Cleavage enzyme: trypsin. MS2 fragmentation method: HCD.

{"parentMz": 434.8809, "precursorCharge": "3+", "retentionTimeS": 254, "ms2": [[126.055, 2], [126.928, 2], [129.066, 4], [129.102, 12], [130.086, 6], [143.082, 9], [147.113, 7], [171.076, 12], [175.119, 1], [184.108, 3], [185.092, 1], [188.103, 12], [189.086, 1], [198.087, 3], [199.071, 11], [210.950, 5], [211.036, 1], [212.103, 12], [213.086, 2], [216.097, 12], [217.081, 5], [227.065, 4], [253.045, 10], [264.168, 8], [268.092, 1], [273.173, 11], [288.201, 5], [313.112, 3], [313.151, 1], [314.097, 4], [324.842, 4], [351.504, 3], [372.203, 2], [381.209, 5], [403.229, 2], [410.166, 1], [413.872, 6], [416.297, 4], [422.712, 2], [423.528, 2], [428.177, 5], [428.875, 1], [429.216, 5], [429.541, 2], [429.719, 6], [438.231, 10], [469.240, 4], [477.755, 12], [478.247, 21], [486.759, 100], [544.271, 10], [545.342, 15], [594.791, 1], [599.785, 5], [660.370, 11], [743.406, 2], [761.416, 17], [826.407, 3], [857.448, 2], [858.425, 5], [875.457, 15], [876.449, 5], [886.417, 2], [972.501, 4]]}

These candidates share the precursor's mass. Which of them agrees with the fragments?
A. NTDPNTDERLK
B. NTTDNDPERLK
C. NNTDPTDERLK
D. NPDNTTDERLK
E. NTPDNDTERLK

A fits best. Count the b and y ions that match: 15 for A, 7 for B, 8 for C, 9 for D and 13 for E.

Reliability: very high
Ions assigned: {"y8^2": 486.759, "y8-NH3^2": 478.247, "y6": 761.416, "y4": 545.342, "y7": 875.457, "y8-H2O^2": 477.755, "y1-H2O": 129.102, "a2": 188.103, "internal PN": 212.103, "b2": 216.097, "y4^2": 273.173, "y5": 660.370, "b2-NH3": 199.071, "y9^2": 544.271, "y7^2": 438.231, "y4-H2O^2": 264.168, "y1": 147.113, "y1-NH3": 130.086, "y7-NH3^2": 429.719, "y6^2": 381.209, "b4": 428.177, "internal TD": 217.081, "y7-NH3": 858.425, "y8": 972.501, "b3-NH3": 314.097, "y3": 416.297, "y8^3": 324.842, "b2-H2O": 198.087, "b3-H2O": 313.112, "internal PN-CO": 184.108, "y7-H2O": 857.448, "y6-H2O^2": 372.203, "internal DP": 213.086, "y6-H2O": 743.406, "internal DP-CO": 185.092, "b4-H2O": 410.166, "y10^2": 594.791, "internal PNT": 313.151, "internal TD-CO": 189.086, "parent-H2O^3": 428.875}